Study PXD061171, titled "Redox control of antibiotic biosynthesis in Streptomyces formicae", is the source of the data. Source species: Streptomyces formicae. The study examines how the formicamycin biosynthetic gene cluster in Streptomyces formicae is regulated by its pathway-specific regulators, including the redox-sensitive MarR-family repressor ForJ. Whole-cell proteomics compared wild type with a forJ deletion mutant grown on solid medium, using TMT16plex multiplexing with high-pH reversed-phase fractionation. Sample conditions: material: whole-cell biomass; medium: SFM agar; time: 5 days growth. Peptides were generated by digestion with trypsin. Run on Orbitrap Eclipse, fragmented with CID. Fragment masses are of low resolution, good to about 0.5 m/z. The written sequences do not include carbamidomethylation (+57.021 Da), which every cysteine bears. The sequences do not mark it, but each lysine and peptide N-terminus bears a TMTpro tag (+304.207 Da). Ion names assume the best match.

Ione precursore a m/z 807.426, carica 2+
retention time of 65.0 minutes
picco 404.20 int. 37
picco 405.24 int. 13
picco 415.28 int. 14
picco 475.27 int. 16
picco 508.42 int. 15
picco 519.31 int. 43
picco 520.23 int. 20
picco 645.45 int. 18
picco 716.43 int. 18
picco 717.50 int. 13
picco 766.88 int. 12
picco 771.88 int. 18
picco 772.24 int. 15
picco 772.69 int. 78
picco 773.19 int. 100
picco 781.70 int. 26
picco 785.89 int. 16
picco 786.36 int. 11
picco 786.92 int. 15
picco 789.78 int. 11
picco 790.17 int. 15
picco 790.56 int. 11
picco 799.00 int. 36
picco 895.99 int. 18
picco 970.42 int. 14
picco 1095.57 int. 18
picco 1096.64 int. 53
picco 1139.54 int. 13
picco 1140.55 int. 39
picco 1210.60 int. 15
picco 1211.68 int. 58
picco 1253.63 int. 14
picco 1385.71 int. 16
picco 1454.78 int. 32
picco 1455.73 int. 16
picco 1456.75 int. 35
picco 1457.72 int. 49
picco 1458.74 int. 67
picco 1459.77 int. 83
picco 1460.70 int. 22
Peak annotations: y4 404.20, y5 519.31, y11 1139.54, b2 475.27, b4 645.45, b5 716.43, b8 1095.57, b9 1210.60, a10 1253.63, y4 M+1 405.24
Putative IDs:
1. GIGLATYDDATGR | 90%
Modified residues: only the fixed ones
Elemental formula: C63[13C]7H113N17[15N]2O24
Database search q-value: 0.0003
Protein's organism: Streptomyces formicae